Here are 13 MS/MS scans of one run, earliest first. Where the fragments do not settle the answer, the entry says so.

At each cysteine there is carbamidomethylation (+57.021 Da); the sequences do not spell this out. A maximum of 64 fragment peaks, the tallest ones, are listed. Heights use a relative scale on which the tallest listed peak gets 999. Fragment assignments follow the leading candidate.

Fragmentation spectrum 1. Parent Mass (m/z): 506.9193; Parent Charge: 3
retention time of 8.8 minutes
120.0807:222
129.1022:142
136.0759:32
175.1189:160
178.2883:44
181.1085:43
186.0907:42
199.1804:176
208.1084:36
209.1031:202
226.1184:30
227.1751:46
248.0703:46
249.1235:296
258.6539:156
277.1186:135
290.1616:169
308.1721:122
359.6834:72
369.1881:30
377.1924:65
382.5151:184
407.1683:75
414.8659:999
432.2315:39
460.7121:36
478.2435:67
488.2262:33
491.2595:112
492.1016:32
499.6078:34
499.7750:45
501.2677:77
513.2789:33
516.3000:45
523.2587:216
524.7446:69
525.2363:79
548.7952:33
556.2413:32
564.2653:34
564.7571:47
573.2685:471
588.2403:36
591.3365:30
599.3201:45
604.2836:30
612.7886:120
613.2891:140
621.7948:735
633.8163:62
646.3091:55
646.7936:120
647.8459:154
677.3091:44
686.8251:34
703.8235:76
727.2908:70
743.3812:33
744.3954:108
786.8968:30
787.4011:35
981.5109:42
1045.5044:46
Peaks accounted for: y1 at 175.1189 | a2 at 199.1804 | b2 at 227.1751 | y9-64^2 at 491.2595 | y9^2 at 523.2587 | y11^2 at 646.7936 | y6 at 744.3954 | y9-64 at 981.5109 | y9 at 1045.5044
Proposed peptides: {"LISCPGM[Oxidation]PSKEQR": "85%", "other": "15%"}
Chemical formula: C62H107N19O21S2; Precursor mass error: +2.0 ppm; Matched intensity: 14%; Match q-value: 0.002; From protein: ATP-dependent RNA helicase DDX4 (Ddx4, Q61496)

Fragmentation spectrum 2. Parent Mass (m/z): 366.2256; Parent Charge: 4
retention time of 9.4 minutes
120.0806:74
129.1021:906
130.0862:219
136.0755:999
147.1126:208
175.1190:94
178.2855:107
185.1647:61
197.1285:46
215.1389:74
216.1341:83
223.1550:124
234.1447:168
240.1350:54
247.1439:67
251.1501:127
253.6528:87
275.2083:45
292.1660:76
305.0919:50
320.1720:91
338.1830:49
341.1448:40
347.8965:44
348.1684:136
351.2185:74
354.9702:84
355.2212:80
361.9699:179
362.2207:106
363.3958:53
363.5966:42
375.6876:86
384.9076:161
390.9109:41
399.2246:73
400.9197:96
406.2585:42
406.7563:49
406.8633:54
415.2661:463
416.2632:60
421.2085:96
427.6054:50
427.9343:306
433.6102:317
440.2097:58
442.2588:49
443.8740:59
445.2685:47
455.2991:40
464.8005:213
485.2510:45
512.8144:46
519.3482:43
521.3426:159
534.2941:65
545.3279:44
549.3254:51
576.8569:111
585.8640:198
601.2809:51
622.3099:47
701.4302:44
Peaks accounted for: y1-18 at 129.1021 | y1-17 at 130.0862 | immonium Y at 136.0755 | y1 at 147.1126 | int TI-18 at 197.1285 | int TI at 215.1389 | y2-18 at 216.1341 | y2 at 234.1447 | b2 at 292.1660 | y9^3 at 347.8965 | y6^2 at 351.2185 | parent-17^4 at 361.9699 | parent-17^4 isotope at 362.2207 | y10^3 at 390.9109 | int PTIS at 399.2246 | y7-18^2 at 406.2585 | y7-17^2 at 406.7563 | y7^2 at 415.2661 | b3 at 421.2085 | y11^3 at 433.6102 | y8^2 at 464.8005 | y9^2 at 521.3426 | b4 at 534.2941 | y5 at 545.3279 | b9-18^2 at 549.3254 | y10-18^2 at 576.8569 | y10^2 at 585.8640 | y6 at 701.4302
Proposed peptides: {"YKELVKRPTISK": "99%"}
Chemical formula: C67H116N18O18; Precursor mass error: +1.2 ppm; Matched intensity: 65%; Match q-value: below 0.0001; From protein: Cytoplasmic dynein 2 heavy chain 1 (Dync2h1, Q45VK7)

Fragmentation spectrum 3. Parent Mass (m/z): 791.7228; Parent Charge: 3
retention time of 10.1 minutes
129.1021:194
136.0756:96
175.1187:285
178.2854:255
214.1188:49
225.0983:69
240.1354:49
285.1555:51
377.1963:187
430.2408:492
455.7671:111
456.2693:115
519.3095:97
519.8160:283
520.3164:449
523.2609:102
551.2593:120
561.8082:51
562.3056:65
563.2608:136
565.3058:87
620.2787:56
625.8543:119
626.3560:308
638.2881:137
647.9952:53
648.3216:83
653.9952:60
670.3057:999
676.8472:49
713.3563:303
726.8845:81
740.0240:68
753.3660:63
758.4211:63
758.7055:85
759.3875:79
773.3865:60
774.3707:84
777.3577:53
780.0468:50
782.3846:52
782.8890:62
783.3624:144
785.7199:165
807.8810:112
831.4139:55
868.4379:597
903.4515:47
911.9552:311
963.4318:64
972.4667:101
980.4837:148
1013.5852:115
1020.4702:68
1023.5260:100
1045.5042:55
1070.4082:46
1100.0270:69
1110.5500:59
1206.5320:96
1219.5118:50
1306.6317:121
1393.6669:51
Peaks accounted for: a2 at 129.1021 | y1 at 175.1187 | b3 at 214.1188 | b4 at 285.1555 | y4 at 430.2408 | a6 at 523.2609 | b6 at 551.2593 | b7-18 at 620.2787 | b7 at 638.2881 | y13^2 at 676.8472 | y7 at 713.3563 | b16^2 at 773.3865 | parent-18^3 at 785.7199 | y17^2 at 868.4379 | y18^2 at 911.9552 | b20^2 at 972.4667 | y19^2 at 980.4837 | b23^2 at 1100.0270
Proposed peptides: {"VGGAEHSPASQPSLARDPADSPAR": "90%"}
Chemical formula: C98H157N33O36; Precursor mass error: -0.1 ppm; Matched intensity: 37%; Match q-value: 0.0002; From protein: Lipase maturation factor 1 (Lmf1, Q3U3R4)

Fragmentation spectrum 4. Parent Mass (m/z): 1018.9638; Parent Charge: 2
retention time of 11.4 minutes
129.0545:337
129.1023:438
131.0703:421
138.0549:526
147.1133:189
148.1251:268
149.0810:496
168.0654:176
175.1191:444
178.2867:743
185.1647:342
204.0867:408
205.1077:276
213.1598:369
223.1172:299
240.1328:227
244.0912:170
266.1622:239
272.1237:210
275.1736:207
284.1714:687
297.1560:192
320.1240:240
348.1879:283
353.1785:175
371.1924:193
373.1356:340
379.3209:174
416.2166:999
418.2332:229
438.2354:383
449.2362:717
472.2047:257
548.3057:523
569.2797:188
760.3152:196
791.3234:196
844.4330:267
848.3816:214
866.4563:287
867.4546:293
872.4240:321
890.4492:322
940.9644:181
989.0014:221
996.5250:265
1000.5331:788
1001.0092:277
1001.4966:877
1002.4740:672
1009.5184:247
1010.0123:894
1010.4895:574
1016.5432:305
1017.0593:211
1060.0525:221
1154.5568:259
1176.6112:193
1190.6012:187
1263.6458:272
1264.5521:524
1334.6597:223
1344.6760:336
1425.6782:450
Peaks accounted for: y1-18 at 129.1023 | y1 at 147.1133 | a2 at 185.1647 | b2 at 213.1598 | y4 at 416.2166 | y7 at 791.3234 | b8 at 844.4330 | y15^2 at 848.3816 | y11 at 1264.5521
Proposed peptides: {"VLEACSIACNKNTCPGDK": "90%"}
Chemical formula: C81H137N25O30S3; Precursor mass error: +0.3 ppm; Matched intensity: 16%; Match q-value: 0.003; From protein: Serine hydroxymethyltransferase, cytosolic (Shmt1, P50431)

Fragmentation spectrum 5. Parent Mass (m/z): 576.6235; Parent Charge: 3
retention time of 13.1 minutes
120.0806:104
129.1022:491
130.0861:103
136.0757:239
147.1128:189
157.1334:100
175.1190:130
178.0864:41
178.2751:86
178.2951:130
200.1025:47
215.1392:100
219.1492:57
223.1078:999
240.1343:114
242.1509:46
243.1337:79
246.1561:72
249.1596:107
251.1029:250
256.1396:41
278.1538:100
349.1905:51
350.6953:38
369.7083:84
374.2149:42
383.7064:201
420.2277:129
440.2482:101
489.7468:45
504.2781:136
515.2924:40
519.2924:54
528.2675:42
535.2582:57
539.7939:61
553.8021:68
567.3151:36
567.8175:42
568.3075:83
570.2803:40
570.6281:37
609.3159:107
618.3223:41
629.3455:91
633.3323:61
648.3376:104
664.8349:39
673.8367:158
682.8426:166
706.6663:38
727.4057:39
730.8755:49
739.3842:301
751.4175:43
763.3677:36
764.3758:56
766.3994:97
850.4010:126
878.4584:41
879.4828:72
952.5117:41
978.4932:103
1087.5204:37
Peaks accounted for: y1-18 at 129.1022 | y1-17 at 130.0861 | immonium Y at 136.0757 | y1 at 147.1128 | int IE-28 at 215.1392 | a2 at 223.1078 | int IE at 243.1337 | b2 at 251.1029 | y2 at 278.1538 | y3 at 349.1905 | y4 at 420.2277 | y9^2 at 489.7468 | y5 at 535.2582 | y10^2 at 553.8021 | parent-18^3 at 570.6281 | y11-18^2 at 609.3159 | y11^2 at 618.3223 | y6 at 648.3376 | y12-18^2 at 673.8367 | y12^2 at 682.8426 | y13-17^2 at 730.8755 | y13^2 at 739.3842 | y7 at 763.3677 | y8 at 850.4010 | b7 at 878.4584 | y9 at 978.4932
Proposed peptides: {"SYIEEKKSDLDAAMK": "99%"}
Chemical formula: C74H122N18O27S; Precursor mass error: +2.3 ppm; Matched intensity: 61%; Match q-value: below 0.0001; From protein: RING finger protein 17 (Rnf17, Q99MV7)

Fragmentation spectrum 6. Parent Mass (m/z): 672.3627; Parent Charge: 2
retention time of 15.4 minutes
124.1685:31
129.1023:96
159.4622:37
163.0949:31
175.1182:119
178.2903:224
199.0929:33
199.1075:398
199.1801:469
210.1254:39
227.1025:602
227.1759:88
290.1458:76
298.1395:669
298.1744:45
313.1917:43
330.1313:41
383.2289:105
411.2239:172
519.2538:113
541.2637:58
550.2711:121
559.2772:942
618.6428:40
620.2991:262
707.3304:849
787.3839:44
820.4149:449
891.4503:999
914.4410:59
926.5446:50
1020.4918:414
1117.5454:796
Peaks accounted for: y1 at 175.1182 | int PE-28 at 199.1075 | a2 at 199.1801 | int PE at 227.1025 | b2 at 227.1759 | int PEA at 298.1395 | int IPEA at 411.2239 | y4 at 519.2538 | y10-18^2 at 550.2711 | y10^2 at 559.2772 | y5 at 620.2991 | y6 at 707.3304 | y7 at 820.4149 | y8 at 891.4503 | y9 at 1020.4918 | y10 at 1117.5454
Proposed peptides: {"LIPEALSTSQER": "99%"}
Chemical formula: C57H98N16O21; Precursor mass error: +1.2 ppm; Matched intensity: 88%; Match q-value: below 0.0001

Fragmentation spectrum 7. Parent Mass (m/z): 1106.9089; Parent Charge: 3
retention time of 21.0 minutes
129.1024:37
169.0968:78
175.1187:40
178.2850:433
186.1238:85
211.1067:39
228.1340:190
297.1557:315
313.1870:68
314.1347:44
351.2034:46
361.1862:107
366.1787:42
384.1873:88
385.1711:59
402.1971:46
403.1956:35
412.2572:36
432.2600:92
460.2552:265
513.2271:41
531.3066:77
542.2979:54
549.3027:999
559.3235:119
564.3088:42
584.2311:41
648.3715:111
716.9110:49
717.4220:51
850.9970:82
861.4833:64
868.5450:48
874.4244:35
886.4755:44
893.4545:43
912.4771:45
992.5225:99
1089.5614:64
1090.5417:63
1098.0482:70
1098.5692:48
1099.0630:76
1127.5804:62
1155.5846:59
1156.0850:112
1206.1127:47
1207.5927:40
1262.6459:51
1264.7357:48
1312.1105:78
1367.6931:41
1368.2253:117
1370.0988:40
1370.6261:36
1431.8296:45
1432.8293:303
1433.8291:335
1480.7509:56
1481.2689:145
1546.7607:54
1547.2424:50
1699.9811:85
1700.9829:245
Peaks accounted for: y1 at 175.1187 | b2-17 at 211.1067 | b2 at 228.1340 | y16^2 at 893.4545 | y21^2 at 1155.5846 | y21^2 isotope at 1156.0850 | y22^2 at 1206.1127 | y23^2 at 1262.6459 | y27^2 at 1480.7509
Proposed peptides: {"VQMPEPLLTGPEIQSPTSTEQSVTPDRKPR": "60%", "other": "40%"}

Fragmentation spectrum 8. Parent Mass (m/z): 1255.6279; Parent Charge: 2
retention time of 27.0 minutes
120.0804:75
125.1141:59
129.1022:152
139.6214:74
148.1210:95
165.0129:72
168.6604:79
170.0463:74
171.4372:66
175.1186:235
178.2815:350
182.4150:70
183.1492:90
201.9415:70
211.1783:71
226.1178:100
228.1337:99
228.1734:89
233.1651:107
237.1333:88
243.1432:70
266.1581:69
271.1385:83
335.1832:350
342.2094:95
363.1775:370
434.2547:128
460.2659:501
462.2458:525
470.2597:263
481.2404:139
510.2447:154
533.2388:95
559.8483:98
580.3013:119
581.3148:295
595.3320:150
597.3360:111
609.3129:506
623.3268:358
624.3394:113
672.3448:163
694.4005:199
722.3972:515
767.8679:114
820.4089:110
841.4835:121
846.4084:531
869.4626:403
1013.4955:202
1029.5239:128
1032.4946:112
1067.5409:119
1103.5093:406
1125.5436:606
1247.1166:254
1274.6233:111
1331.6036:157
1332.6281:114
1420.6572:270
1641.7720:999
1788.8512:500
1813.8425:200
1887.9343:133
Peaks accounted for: immonium F at 120.0804 | y1 at 175.1186 | int PGA at 226.1178 | a2 at 233.1651 | int HV at 237.1333 | int PGAH at 363.1775 | y3 at 460.2659 | int PGAHV at 462.2458 | b12-18^2 at 581.3148 | a6 at 595.3320 | int PGAHVF at 609.3129 | b6 at 623.3268 | y5 at 672.3448 | a7 at 694.4005 | b7 at 722.3972 | y7 at 846.4084 | b8 at 869.4626 | y10 at 1103.5093 | y22^2 at 1125.5436 | parent-17^2 at 1247.1166 | y16 at 1641.7720 | y17 at 1788.8512 | y18 at 1887.9343
Proposed peptides: {"FLPGAHVFPGGVLDAADSSPDWVR": "90%"}
Chemical formula: C116H168N30O33; Precursor mass error: +0.9 ppm; Matched intensity: 61%; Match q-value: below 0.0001; From protein: Acyl-coenzyme A diphosphatase NUDT19 (Nudt19, P11930)

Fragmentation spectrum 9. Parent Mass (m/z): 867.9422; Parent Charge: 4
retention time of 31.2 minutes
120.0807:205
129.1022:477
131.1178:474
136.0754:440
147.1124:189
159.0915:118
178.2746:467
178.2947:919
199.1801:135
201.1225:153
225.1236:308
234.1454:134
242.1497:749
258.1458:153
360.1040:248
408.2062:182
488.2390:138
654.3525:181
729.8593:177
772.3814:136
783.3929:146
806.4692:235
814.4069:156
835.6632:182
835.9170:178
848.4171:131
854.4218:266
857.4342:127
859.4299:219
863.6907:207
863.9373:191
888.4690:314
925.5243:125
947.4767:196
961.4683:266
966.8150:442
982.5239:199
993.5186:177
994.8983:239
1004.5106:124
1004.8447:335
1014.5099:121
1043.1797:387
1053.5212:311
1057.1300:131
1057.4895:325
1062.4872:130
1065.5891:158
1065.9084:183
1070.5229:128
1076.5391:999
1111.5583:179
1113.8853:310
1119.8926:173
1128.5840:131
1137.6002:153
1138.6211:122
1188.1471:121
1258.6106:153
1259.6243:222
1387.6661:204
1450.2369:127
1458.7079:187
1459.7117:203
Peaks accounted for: immonium F at 120.0807 | y1-18 at 129.1022 | y1 at 147.1124 | b2-17 at 225.1236 | y2 at 234.1454 | b2 at 242.1497 | y4 at 408.2062 | y6 at 654.3525 | y13^2 at 729.8593 | y7 at 783.3929 | y8 at 854.4218 | parent-17^4 at 863.6907 | parent-17^4 isotope at 863.9373 | b16-18^2 at 947.4767 | y25^3 at 966.8150 | y9 at 982.5239 | y26^3 at 1004.5106 | y26^3 isotope at 1004.8447 | y28^3 at 1076.5391 | y10 at 1111.5583 | y11 at 1258.6106 | y11 isotope at 1259.6243 | y12 at 1387.6661 | y13 at 1458.7079 | y13 isotope at 1459.7117
Proposed peptides: {"LQTDISELENRELLEQVAEFEKAEFVSSSK": "90%"}
Chemical formula: C151H242N38O55; Precursor mass error: +2.6 ppm; Matched intensity: 44%; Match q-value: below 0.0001; From protein: Leucine zipper transcription factor-like protein 1 (Lztfl1, Q9JHQ5)

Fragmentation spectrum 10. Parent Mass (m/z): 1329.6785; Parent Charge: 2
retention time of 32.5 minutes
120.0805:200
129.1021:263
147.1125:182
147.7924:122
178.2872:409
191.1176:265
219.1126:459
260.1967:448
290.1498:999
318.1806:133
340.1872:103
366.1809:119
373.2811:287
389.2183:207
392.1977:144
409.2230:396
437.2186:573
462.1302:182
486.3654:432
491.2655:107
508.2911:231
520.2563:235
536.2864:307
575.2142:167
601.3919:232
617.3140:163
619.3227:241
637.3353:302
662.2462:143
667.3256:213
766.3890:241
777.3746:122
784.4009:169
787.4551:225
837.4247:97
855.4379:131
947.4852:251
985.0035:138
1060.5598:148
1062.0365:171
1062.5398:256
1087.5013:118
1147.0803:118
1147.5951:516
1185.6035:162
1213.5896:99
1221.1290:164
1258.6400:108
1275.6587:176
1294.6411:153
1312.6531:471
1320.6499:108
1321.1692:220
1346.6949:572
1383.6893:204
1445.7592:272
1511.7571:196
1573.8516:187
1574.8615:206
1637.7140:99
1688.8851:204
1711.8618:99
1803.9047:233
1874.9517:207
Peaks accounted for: immonium F at 120.0805 | y1-18 at 129.1021 | y1 at 147.1125 | a2 at 191.1176 | b2 at 219.1126 | y2 at 260.1967 | b3 at 290.1498 | int AFV at 318.1806 | int FAF at 366.1809 | y3 at 373.2811 | a4 at 409.2230 | b4 at 437.2186 | int CGED at 462.1302 | y4 at 486.3654 | a5 at 508.2911 | b5 at 536.2864 | y5 at 601.3919 | b6-18 at 619.3227 | b6 at 637.3353 | b7-18 at 766.3890 | b7 at 784.4009 | y7 at 787.4551 | b8-18 at 837.4247 | b8 at 855.4379 | y8 at 947.4852 | y9 at 1060.5598 | y19^2 at 1062.0365 | y19^2 isotope at 1062.5398 | y10 at 1147.5951 | b11 at 1213.5896 | y11-17 at 1258.6400 | y11 at 1275.6587 | b12-18 at 1294.6411 | b12 at 1312.6531 | parent-17^2 at 1321.1692 | y12 at 1346.6949 | b13 at 1383.6893 | y13 at 1445.7592 | b14 at 1511.7571 | y14 at 1573.8516 | y14 isotope at 1574.8615 | y15 at 1688.8851 | b16 at 1711.8618 | y16 at 1803.9047 | y17 at 1874.9517
Proposed peptides: {"AFAFVTFADDKVAQSLCGEDLIIK": "99%"}
Chemical formula: C121H188N28O37S; Precursor mass error: +0.5 ppm; Matched intensity: 80%; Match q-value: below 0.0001; From protein: TAR DNA-binding protein 43 (Tardbp, Q921F2)

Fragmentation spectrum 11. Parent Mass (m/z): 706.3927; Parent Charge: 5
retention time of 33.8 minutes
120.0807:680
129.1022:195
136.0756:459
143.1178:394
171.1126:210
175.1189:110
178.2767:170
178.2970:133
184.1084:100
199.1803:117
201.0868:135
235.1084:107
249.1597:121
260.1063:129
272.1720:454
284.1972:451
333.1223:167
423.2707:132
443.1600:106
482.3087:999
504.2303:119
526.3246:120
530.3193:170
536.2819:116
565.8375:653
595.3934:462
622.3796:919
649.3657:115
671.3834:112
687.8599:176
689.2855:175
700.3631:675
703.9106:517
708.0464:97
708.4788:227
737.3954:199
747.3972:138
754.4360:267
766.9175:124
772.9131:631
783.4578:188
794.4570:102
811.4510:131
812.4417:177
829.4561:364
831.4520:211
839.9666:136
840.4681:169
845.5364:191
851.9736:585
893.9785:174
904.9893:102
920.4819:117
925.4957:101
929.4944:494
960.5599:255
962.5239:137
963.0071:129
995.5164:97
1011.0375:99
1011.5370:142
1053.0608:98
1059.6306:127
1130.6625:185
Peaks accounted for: immonium F at 120.0807 | immonium Y at 136.0756 | a2 at 143.1178 | b2 at 171.1126 | y1 at 175.1189 | y2 at 272.1720 | b3 at 284.1972 | y7^2 at 423.2707 | y4 at 482.3087 | b5 at 526.3246 | y9^2 at 530.3193 | y10^2 at 565.8375 | y5 at 595.3934 | y11^2 at 622.3796 | y12^2 at 703.9106 | b19^3 at 708.0464 | y6 at 708.4788 | y13^2 at 754.4360 | b7 at 783.4578 | b14^2 at 794.4570 | y14^2 at 811.4510 | y15-17^2 at 831.4520 | y15^2 at 839.9666 | y15^2 isotope at 840.4681 | y7 at 845.5364 | b15^2 at 851.9736 | y16-17^2 at 904.9893 | y8 at 960.5599 | b18^2 at 1011.0375 | y18-18^2 at 1011.5370 | b19-17^2 at 1053.0608 | y9 at 1059.6306 | y10 at 1130.6625
Proposed peptides: {"GIIIEKEPSKVFFVDFGNTYIAVDHLLPIPR": "99%"}
Chemical formula: C168H259N39O44; Precursor mass error: +1.2 ppm; Matched intensity: 63%; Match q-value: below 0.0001; From protein: Tudor domain-containing protein 6 (Tdrd6, P61407)

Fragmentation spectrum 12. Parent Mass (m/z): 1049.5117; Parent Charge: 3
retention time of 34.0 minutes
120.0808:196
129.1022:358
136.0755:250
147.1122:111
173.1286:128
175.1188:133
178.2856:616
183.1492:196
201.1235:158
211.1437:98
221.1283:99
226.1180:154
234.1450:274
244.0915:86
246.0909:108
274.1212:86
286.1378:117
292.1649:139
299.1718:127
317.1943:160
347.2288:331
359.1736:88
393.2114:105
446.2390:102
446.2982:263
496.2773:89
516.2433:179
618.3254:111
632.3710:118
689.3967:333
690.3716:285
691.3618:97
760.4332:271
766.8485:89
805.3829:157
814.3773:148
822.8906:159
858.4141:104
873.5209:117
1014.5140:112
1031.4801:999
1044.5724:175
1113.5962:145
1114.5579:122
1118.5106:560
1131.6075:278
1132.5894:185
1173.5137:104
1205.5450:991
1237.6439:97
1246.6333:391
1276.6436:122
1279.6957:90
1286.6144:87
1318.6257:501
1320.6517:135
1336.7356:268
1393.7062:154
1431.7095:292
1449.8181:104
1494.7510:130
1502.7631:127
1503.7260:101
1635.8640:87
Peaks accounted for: y1 at 175.1188 | b2 at 274.1212 | int GLD at 286.1378 | int NLA at 299.1718 | y3 at 317.1943 | int LMN at 359.1736 | y4 at 446.2390 | y9^2 at 516.2433 | y7 at 805.3829 | b14-17^2 at 814.3773 | b14^2 at 822.8906 | b15^2 at 858.4141 | y9 at 1031.4801 | y10 at 1118.5106 | b10 at 1173.5137 | y11 at 1205.5450 | b11 at 1286.6144 | y12 at 1318.6257 | y13 at 1431.7095 | y14 at 1502.7631
Proposed peptides: {"LCKENGLDDQLMNLALLSSPEDMIEAAR": "99%"}
Chemical formula: C131H220N36O47S3; Precursor mass error: +1.2 ppm; Matched intensity: 40%; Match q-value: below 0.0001; From protein: Intraflagellar transport protein 140 homolog (Ift140, E9PY46)
Further peaks fit a co-eluting peptide: YKTPQPIGEVYFTETFDSGNLAGWVLSK/3 at m/z 1049.86, with y1 at 147.1122 | y2 at 234.1450 | b2 at 292.1649 | y3 at 347.2288 | b3 at 393.2114 | y4 at 446.2982 | b5 at 618.3254 | y5 at 632.3710 | y6 at 689.3967 | y7 at 760.4332 | y8 at 873.5209 | b10 at 1113.5962 | y11 at 1131.6075 | y12 at 1246.6333 | y13 at 1393.7062 | y14 at 1494.7510

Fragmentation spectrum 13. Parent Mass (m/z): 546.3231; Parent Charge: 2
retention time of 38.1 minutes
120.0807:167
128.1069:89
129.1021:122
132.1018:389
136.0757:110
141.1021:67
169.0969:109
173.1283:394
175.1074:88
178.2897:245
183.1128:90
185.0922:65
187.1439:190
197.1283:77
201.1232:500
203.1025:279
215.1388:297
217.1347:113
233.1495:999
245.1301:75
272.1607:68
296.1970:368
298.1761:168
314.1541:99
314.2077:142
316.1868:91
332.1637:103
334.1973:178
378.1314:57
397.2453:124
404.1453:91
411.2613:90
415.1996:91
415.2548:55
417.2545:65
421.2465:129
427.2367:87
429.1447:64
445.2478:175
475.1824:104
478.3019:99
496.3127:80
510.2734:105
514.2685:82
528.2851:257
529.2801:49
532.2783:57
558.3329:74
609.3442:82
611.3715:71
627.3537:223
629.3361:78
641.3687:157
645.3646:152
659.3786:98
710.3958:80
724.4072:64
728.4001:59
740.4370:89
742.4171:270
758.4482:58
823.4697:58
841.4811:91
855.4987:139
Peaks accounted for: y1 at 132.1018 | a2 at 173.1283 | int TT-28 at 175.1074 | b2-18 at 183.1128 | int TT-18 at 185.0922 | b2 at 201.1232 | int TT at 203.1025 | y2-18 at 215.1388 | int IM-28 at 217.1347 | y2 at 233.1495 | int IM at 245.1301 | b3-18 at 296.1970 | int IMS-18 at 314.1541 | b3 at 314.2077 | y3-18 at 316.1868 | int IMS at 332.1637 | y3 at 334.1973 | int SLLT at 415.2548 | a4 at 417.2545 | b4-18 at 427.2367 | b4 at 445.2478 | b5-18 at 514.2685 | b5 at 532.2783 | b6-18 at 627.3537 | b6 at 645.3646 | b7-18 at 740.4370 | b7 at 758.4482 | b8-18 at 841.4811
Proposed peptides: {"VTIMSLLTTL": "99%"}
Chemical formula: C49H90N10O15S; Precursor mass error: +0.8 ppm; Matched intensity: 58%; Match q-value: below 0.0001; From protein: Isoform Short of Serine/arginine-rich splicing factor 3 (Srsf3, P84104-2)

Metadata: In terms of species, the sample is from Mus musculus. The study asks how the NMD endonuclease SMG6 acts in male germ cells and whether it links to the chromatoid body and the piRNA pathway. Testis lysates from adult mice were immunoprecipitated with anti-SMG6, anti-SMG7 or rabbit IgG control, and the bound proteins were identified by mass spectrometry. Conditions of this sample: material: chromatoid body from testis; genotype: Smg6 germ-cell conditional knockout (Ngn3-Cre); extract: DDX4 immunoprecipitation (chromatoid body isolation). Proteins were digested with trypsin. Instrument: LTQ Orbitrap Elite (fragmentation by HCD).